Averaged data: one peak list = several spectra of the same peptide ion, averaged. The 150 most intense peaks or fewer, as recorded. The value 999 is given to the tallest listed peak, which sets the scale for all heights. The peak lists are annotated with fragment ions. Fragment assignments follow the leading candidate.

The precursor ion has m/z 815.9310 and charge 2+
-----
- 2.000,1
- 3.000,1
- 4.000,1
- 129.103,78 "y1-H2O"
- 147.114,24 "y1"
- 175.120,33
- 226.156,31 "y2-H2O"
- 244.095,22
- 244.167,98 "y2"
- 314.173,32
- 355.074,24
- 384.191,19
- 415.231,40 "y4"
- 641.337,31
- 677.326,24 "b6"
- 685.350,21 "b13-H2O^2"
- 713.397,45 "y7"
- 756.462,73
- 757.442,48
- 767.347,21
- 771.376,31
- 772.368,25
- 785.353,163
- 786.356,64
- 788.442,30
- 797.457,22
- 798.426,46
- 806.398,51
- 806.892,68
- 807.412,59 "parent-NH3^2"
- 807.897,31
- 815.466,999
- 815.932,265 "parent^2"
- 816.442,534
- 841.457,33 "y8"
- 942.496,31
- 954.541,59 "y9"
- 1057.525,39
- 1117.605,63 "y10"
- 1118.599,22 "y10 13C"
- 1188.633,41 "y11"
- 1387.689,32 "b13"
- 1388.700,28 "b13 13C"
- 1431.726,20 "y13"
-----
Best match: KANEAYLQGQLGNPK
How sure: near certain
Competing matches: nothing close
Formula: C71H115N21O23 | Calculated mass: 1629.8475 Da | Matched intensity: 29% | Bond coverage: 9 of 14 | Protein: Fructose-bisphosphate aldolase class 2 (fbaA, P0AB71) | Protein positions: 305-319

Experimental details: In terms of species, the sample is from Escherichia coli. Fragmented using HCD.